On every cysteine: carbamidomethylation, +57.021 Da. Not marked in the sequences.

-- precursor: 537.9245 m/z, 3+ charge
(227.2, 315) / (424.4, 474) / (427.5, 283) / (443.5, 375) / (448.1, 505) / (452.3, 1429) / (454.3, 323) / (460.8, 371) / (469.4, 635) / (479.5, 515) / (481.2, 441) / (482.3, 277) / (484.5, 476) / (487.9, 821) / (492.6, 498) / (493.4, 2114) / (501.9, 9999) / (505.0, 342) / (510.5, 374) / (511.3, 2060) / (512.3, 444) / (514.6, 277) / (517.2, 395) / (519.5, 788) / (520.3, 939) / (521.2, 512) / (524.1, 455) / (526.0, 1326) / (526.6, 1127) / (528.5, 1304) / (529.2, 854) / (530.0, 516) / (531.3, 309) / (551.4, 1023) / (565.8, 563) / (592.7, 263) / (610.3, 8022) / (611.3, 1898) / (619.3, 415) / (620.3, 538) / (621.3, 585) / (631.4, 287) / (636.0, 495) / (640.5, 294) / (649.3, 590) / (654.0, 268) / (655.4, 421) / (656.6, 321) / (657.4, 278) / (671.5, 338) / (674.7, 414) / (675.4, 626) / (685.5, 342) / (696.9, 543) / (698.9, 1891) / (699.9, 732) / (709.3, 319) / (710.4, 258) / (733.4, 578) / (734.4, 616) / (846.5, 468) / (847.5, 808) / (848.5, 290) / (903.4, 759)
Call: QCATTLNNVVGCFK
Match confidence: high
Formula: C67H110N20O22S2
Explained intensity: 49%
Bond coverage: 6 of 13
Fragment ions: b8 2+ = 452.3, y3 = 454.3, b9 2+ = 501.9, y4 = 511.3, y4 iso1 = 512.3, y9 2+ = 526.0, b10 2+ = 551.4, y5 = 610.3, y5 iso1 = 611.3, b6 = 675.4, y6 = 709.3, b8 = 903.4

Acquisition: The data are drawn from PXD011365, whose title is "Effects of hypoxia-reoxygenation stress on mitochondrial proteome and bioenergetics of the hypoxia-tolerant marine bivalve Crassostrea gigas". The biological source of the sample is Magallana gigas. The sample: material: gill mitochondria; extract: phosphoprotein-enriched mitochondrial proteins. Protease: trypsin. Fragment m/z values are accurate only to about 0.5.